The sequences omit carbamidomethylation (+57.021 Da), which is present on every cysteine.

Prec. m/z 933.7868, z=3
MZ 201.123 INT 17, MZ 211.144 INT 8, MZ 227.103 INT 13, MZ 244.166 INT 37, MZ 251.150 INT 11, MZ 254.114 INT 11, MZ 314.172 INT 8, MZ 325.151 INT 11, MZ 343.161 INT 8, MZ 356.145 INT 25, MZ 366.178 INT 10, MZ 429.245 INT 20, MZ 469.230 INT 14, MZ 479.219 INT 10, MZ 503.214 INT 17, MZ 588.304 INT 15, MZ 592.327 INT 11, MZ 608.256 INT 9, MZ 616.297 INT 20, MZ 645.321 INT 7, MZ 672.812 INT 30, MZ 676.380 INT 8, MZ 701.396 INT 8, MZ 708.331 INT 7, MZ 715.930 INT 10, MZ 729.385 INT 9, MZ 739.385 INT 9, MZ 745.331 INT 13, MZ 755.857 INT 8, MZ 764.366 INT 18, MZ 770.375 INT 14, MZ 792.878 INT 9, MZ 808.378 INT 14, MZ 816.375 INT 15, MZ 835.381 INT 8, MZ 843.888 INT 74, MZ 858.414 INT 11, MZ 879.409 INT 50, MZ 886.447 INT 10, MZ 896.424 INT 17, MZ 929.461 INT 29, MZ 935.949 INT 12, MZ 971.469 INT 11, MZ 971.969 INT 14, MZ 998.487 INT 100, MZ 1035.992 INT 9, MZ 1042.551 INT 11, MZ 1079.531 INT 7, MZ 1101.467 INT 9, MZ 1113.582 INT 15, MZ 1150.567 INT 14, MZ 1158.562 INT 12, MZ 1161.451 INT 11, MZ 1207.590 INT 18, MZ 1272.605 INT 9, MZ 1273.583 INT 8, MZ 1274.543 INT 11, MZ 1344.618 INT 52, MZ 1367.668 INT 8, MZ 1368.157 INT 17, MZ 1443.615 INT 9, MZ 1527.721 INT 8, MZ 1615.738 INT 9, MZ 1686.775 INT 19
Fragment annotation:
b2: 211.144
internal PE: 227.103
y2: 244.166
internal LEA: 314.172
internal APSS: 343.161
internal PEE: 356.145
y4: 429.245
b4: 469.230
internal PEEF: 503.214
a5: 588.304
b5: 616.297
y6: 645.321
y13(2+): 672.812
y14(2+): 708.331
b6: 729.385
y7: 808.378
y17-NH3(2+): 835.381
y17(2+): 843.888
b8: 929.461
y19(2+): 935.949
y20(2+): 971.469
y20(2+) isotope: 971.969
y21(2+): 1035.992
b9: 1042.551
b10: 1113.582
y13: 1344.618
y17: 1686.775
Top candidate: LPEEFLEALAPSSAPSSGHAYTDGQPK
Match probability: 0.99
Lower-ranked matches: none
Calculated monoisotopic mass: 2798.3399 Da; Precursor error: -0.5 ppm; Explained intensity: 48%; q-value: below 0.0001; Protein match: Gelsolin-like domain-containing protein (NEMVEDRAFT_v1g177729, A7RGU9); Residues: 357-383; Residues whose order the peaks leave open: L1-P2, P11-S13, P15-A20, T22-D23, G24-Q25, P26-K27

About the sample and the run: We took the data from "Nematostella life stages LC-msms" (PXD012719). The biological material was derived from Nematostella vectensis. The digestion used trypsin. Acquired on Q Exactive with HCD.